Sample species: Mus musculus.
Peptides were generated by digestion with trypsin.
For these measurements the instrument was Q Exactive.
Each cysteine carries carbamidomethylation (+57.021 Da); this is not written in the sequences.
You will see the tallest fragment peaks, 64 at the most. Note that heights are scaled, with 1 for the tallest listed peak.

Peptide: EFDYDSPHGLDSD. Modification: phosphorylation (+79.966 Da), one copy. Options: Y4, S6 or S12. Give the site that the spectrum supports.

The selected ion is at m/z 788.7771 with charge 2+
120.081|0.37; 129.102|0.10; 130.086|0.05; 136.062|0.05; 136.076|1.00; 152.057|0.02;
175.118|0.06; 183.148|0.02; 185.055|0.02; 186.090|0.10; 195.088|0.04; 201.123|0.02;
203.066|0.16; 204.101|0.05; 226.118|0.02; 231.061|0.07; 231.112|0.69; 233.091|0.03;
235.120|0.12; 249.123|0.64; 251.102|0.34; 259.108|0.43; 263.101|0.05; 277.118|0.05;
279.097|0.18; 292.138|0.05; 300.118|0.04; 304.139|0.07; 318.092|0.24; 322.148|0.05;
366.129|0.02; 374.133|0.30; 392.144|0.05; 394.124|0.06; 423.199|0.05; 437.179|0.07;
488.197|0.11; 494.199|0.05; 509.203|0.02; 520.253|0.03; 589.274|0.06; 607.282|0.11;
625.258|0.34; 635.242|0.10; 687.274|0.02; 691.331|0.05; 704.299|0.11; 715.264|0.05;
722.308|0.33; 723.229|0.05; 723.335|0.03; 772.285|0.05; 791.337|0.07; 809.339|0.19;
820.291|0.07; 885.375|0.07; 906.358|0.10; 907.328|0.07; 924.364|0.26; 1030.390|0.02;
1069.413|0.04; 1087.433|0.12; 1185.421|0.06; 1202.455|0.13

Checked against y6 at 723.229 and y7 at 820.291: S12 fits, no fit for S6. What is seen for y6 at 723.229, y7 at 820.291 and y8 at 907.328 fits S12 and does not fit Y4. Modification site S12, peptide EFDYDSPHGLDS(ph)D.

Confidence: firm
Peaks accounted for:
723.229,y6
820.291,y7
907.328,y8
1185.421,y10
277.118,b2
392.144,b3
203.066,y2-H3PO4
318.092,y3-H3PO4
488.197,y5-H3PO4
625.258,y6-H3PO4
722.308,y7-H3PO4
809.339,y8-H3PO4
924.364,y9-H3PO4
1087.433,y10-H3PO4
1202.455,y11-H3PO4
715.264,y12-H2O++
259.108,b2-H2O
374.133,b3-H2O
1030.390,b9-H2O
249.123,a2
195.088,internal-HG
235.120,internal-PH
251.102,internal-DY-CO
263.101,internal-FD
279.097,internal-DY
292.138,internal-PHG
300.118,internal-DSP
366.129,internal-YDS
394.124,internal-DYD
423.199,internal-HGLD
437.179,internal-DSPH
520.253,internal-PHGLD
120.081,Imm-F
136.076,Imm-Y